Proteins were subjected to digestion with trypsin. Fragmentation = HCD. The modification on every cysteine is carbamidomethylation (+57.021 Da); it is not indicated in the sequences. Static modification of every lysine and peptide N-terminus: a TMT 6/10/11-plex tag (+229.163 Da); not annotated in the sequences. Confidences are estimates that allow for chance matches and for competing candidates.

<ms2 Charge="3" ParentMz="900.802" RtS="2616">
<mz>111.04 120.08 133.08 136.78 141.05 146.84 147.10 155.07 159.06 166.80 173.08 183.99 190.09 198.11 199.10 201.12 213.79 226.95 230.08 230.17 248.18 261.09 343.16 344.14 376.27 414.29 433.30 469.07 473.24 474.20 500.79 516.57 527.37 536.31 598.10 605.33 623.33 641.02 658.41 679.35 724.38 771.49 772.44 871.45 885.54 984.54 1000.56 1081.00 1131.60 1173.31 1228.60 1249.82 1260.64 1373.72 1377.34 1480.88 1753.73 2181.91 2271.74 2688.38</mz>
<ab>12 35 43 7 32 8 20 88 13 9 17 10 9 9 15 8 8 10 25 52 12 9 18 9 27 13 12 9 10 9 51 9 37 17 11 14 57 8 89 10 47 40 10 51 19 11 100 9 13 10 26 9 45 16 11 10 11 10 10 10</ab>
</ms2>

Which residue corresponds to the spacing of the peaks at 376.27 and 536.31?
Spacing 160.04 -> cysteine (C) with carbamidomethylation, residue mass 160.03.

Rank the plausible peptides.
1) LALMLNDMELVEDIFTSCK [confident]

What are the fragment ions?
1000.56 (b(7)), 658.41 (b(4)), 623.33 (y(3)), 230.17 (whole tag), 871.45 (y(5)), 724.38 (y(4)), 1260.64 (b(9)), 771.49 (b(5)), 527.37 (b(3)), 120.08 (immonium F), 376.27 (y(1)), 1228.60 (y(8)), 230.08 (internal-ND), 885.54 (b(6)), 343.16 (internal-LND), 536.31 (y(2)), 1373.72 (b(10)), 605.33 (y(3)-H2O), 1131.60 (b(8)), 414.29 (b(2)), 984.54 (y(6)), 473.24 (internal-MELV), 474.20 (internal-MLND), 261.09 (internal-ME), 344.14 (internal-VED)

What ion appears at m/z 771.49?
m/z 771.49 corresponds to b(5), i.e. the first 5 residues (LALML), charge 1+.

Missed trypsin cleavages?
No missed sites.

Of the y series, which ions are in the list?
y1, y2, y3, y4, y5, y6 and y8.